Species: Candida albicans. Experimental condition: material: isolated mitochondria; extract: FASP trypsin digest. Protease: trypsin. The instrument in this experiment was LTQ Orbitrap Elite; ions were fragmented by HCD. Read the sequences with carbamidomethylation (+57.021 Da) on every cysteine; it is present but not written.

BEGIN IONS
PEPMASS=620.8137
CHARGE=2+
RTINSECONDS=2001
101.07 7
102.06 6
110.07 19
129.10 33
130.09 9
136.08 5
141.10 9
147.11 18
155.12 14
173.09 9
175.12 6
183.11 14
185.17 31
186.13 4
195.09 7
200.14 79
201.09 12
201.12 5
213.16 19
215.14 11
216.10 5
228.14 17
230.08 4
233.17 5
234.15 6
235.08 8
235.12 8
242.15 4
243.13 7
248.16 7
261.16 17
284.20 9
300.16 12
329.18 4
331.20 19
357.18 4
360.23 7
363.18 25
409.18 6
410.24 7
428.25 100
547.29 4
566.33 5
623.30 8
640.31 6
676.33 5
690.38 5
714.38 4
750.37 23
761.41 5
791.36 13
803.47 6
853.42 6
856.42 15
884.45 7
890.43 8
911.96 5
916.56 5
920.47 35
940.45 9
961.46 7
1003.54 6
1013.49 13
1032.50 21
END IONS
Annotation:
* 147.11 = y1
* 234.15 = y2
* 331.20 = y3
* 428.25 = y4
* 884.45 = y8
* 1013.49 = y9
* 228.14 = b2
* 357.18 = b3
* 129.10 = y1-H2O
* 130.09 = y1-NH3
* 410.24 = y4-H2O
* 200.14 = a2
* 329.18 = a3
* 102.06 = E immonium
ID: NIENDNIPPSK (prob. 99%)
PTMs: none
Monoisotopic mass: 1239.6095 Da
Backbone bonds with an ion: 6 of 10
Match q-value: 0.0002
Source protein: 2-oxoglutarate dehydrogenase, mitochondrial (KGD1, A0A1D8PJ26)
Location: 70-80
Neutral mass: 1239.613 Da
Order taken from the database: N1-I2, N4-I7